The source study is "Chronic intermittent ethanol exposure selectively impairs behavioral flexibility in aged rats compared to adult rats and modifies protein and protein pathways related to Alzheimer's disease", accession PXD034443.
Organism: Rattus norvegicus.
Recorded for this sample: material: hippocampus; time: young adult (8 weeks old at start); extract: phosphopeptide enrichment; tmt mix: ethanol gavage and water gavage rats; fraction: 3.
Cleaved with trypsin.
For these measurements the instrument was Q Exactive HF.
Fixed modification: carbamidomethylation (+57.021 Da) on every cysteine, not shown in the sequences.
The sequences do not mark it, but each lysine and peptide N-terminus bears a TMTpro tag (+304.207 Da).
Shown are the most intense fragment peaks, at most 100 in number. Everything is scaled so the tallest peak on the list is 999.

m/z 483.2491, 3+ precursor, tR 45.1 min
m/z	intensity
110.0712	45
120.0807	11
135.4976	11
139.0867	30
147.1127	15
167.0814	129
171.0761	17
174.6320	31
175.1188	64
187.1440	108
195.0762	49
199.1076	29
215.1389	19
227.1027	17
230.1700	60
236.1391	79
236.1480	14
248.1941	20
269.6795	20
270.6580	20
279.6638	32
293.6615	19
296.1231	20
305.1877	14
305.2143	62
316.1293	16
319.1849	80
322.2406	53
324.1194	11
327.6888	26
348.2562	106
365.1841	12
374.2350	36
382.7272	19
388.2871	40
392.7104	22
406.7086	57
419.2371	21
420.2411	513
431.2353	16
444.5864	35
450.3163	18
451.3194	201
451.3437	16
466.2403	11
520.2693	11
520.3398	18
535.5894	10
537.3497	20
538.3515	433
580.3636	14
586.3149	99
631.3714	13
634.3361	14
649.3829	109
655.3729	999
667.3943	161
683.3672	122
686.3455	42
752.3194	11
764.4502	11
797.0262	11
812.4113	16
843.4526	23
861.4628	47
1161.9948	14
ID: DPS[Phospho]PESK
Probability correct: 99%
Not ruled out: none
Mods: phosphorylation on S3 | Chemical formula: C47[13C]14H101N10[15N]4O23P | Precursor error: +0.1 ppm | Bond coverage: 5 of 6 | Protein: Polyhomeotic homolog 3 (Phc3, A0A0G2K2B0) | Residues: 272-278 | Protein's organism: Rattus norvegicus | Measured neutral mass: 1446.725 Da | Residues the ladder does not order: P2-S3
Matched peaks: 451.3194 (y1); 538.3515 (y2); 269.6795 (y2^2); 667.3943 (y3); 764.4502 (y4); 382.7272 (y4^2); 420.2411 (b1); 520.3398 (y2-18); 649.3829 (y3-18); 586.3149 (b3-98); 683.3672 (b4-98); 812.4113 (b5-98); 305.2143 (intact tag)